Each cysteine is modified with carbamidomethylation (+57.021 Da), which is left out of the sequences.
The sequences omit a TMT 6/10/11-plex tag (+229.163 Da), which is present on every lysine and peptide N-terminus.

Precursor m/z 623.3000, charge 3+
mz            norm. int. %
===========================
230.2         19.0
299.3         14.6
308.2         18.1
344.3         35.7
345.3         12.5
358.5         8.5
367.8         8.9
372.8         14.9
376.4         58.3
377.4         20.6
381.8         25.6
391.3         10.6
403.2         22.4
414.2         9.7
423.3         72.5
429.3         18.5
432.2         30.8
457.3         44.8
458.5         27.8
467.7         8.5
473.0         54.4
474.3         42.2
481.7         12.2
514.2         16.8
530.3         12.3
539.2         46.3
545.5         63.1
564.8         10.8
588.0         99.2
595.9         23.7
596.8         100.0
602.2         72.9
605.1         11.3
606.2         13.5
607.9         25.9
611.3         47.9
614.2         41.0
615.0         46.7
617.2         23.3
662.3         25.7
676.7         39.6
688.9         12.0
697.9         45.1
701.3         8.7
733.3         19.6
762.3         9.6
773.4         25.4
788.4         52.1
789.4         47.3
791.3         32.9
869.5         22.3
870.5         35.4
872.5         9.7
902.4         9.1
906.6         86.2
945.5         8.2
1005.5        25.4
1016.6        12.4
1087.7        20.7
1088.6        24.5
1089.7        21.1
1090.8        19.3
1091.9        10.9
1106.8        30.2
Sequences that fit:
* M[Oxidation]HTFTVDDMAAIDR (near certain)
Modifications: oxidation on M1
Elemental formula: C76[13C]4H127N20[15N]O26S2
Precursor error: -1.4 ppm
Protein: Dipeptidyl-peptidase 4 (PAPYR_119, A0ABQ8UZB7)
Position in protein: 18-31
Peptide ends: one end was not made by the enzyme
Order not shown by the fragments: M1-H2, I12-R14
Assigned peaks:
y3 +IDR: 403.2
y4 +A: 474.3
y5 +A: 545.5
y6 +M: 676.7
y7 +D: 791.3
y8 +D: 906.6
y9 +V: 1005.5
y10 +T: 1106.8
b2 +M[Oxidation]H: 514.2
b3^2 +T: 308.2
b4 +F: 762.3
b4^2: 381.8
b7^2 +TVD: 539.2
b8^2 +D: 596.8
b10^2 +MA: 697.9
b10-18^2: 688.9

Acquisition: The specimen is from Paratrimastix pyriformis. Protein digestion was performed with trypsin. Setup: Orbitrap Fusion, CID. Fragments were measured at unit resolution, so match them within 0.5 m/z.